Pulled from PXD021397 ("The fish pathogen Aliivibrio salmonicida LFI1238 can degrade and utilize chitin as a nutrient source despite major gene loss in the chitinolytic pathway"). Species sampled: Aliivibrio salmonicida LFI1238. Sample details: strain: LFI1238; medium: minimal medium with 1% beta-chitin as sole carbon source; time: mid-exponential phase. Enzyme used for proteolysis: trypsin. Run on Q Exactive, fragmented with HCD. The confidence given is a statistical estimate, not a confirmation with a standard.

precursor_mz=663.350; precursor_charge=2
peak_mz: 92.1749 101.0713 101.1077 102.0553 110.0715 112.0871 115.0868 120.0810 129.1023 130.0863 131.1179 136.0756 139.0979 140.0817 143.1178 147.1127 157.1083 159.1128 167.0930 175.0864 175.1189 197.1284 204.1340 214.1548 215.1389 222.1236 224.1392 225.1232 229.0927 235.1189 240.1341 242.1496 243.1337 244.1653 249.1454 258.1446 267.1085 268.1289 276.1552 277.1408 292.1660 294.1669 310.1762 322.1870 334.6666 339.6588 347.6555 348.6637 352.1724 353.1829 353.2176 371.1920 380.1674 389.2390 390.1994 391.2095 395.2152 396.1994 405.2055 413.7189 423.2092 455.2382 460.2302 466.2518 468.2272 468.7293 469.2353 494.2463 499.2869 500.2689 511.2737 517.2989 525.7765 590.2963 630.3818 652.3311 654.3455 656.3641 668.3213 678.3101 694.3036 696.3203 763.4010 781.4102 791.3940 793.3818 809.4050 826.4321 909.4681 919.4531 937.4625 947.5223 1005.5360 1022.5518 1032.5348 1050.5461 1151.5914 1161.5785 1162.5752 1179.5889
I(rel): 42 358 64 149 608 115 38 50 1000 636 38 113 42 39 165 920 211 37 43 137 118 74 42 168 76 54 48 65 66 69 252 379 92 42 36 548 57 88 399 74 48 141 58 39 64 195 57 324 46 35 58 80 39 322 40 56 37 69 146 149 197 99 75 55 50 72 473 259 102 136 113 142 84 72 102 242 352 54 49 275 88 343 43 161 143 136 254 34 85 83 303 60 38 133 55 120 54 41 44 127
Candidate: RHEAW[Oxidation]IQLEK
Probability correct: 90%
Modifications: oxidation on W5 | Formula: C59H92N18O17 | Theoretical neutral mass: 1324.6888 Da | Explained intensity: 76% | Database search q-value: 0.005 | Residues the ladder does not order: R1-H2
Peak identities: 129.1023 y1-H2O | 147.1127 y1 | 130.0863 y1-NH3 | 110.0715 imm H | 258.1446 y2-H2O | 469.2353 b7^2 | 276.1552 y2 | 242.1496 int. IQ | 101.0713 imm Q | 654.3455 precursor-H2O^2 | 696.3203 b5 | 348.6637 b5^2 | 389.2390 y3 | 937.4625 b7 | 678.3101 b5-H2O | 494.2463 b4 | 809.4050 b6 | 423.2092 b3 | 339.6588 b5-H2O^2 | 214.1548 int. IQ-CO | 781.4102 a6 | 102.0553 imm E | 405.2055 b6^2 | 791.3940 b6-H2O | 517.2989 y4 | 294.1669 b2 | 500.2689 y4-NH3 | 1022.5518 a8 | 1179.5889 b9 | 1050.5461 b8 | 112.0871 imm R-NH3 | 630.3818 y5 | 499.2869 y4-H2O | 243.1337 int. LE | 909.4681 a7 | 525.7765 b8^2 | 919.4531 b7-H2O | 371.1920 int. QLE | 215.1389 int. LE-CO | 460.2302 b7-H2O^2 | 277.1408 b2-NH3 | 590.2963 b9^2 | 396.1994 b6-H2O^2 | 225.1232 int. LE-H2O | 101.1077 imm K | 267.1085 int. HE | 466.2518 a4 | 1032.5348 y8 | 1151.5914 y9-H2O | 668.3213 a5 | 1162.5752 b9-H2O+i | 1161.5785 b9-H2O | 395.2152 a3 | 353.1829 int. QLE-H2O